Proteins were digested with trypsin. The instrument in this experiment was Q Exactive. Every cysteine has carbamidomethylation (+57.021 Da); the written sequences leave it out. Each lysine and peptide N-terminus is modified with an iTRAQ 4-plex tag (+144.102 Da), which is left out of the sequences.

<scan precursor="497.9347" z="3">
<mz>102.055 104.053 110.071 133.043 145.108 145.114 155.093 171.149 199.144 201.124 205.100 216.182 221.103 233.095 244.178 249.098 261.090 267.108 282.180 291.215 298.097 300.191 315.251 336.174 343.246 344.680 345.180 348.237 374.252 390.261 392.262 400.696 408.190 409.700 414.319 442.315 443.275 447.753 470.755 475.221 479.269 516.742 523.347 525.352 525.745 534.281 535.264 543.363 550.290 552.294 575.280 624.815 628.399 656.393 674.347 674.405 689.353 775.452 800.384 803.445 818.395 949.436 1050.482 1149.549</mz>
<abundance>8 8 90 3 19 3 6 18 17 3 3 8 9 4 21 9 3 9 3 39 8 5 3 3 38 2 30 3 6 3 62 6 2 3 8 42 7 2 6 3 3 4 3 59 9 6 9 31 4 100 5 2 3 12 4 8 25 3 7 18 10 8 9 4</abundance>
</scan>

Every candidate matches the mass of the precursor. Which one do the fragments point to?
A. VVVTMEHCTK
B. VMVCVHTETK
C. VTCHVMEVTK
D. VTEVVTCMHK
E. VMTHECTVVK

A, i.e. VVVTMEHCTK.

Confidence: firm
Marked peaks: 291.215 [y1], 392.262 [y2], 552.294 [y3], 689.353 [y4], 345.180 [y4++], 818.395 [y5], 409.700 [y5++], 949.436 [y6], 475.221 [y6++], 1050.482 [y7], 525.745 [y7++], 1149.549 [y8], 575.280 [y8++], 624.815 [y9++], 244.178 [b1], 343.246 [b2], 442.315 [b3], 543.363 [b4], 674.405 [b5], 803.445 [b6], 470.755 [b7++], 374.252 [y2-H2O], 534.281 [y3-H2O], 535.264 [y3-NH3], 336.174 [y4-H2O++], 800.384 [y5-H2O], 400.696 [y5-H2O++], 516.742 [y7-H2O++], 525.352 [b4-H2O], 656.393 [b5-H2O], 216.182 [a1], 315.251 [a2], 414.319 [a3], 775.452 [a6], 171.149 [internal-VV-CO], 199.144 [internal-VV], 201.124 [internal-VT], 205.100 [internal-TM-CO], 233.095 [internal-TM], 249.098 [internal-EH-H2O], 261.090 [internal-ME], 267.108 [internal-EH], 282.180 [internal-VVT-H2O], 298.097 [internal-HC], 300.191 [internal-VVT], 102.055 [immonium E], 104.053 [immonium M], 110.071 [immonium H], 133.043 [immonium C(cam)], 145.108 [intact tag]